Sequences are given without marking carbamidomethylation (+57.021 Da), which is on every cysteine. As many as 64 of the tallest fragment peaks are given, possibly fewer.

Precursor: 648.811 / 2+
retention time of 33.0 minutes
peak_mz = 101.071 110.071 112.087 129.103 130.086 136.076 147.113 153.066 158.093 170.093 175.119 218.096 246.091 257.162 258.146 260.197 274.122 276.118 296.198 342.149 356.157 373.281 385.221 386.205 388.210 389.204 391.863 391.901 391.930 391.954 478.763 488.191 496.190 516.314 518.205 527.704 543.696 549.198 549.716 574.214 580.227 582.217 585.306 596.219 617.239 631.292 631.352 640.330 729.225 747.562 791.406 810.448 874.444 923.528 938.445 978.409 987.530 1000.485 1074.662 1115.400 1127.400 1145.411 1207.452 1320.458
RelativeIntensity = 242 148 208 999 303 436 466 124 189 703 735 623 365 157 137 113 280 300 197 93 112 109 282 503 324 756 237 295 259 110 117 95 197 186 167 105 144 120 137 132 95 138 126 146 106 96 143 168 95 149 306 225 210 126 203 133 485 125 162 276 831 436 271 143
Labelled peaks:
* 147.113 = y1
* 516.314 = y4
* 791.406 = y6
* 938.445 = y7
* 246.091 = b2
* 129.103 = y1-H2O
* 130.086 = y1-NH3
* 257.162 = y2-H2O
* 258.146 = y2-NH3
* 385.221 = y3-H2O
* 386.205 = y3-NH3
* 874.444 = y7-CH4SO
* 987.530 = y8-CH4SO
* 342.149 = b3-NH3
* 218.096 = a2
* 101.071 = immonium Q
Candidates, best first: {"NMLM(ox)M(ox)QIQQK": "firm, 99%"}
Monoisotopic mass: 1295.6036 Da; Explained intensity: 34%; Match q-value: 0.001

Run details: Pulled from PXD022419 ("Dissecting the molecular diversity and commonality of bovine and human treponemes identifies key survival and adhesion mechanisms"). Experimental condition: organism: Treponema phagedenis; material: cell pellet. The peptides come from proteins digested with trypsin. Measured on Q Exactive.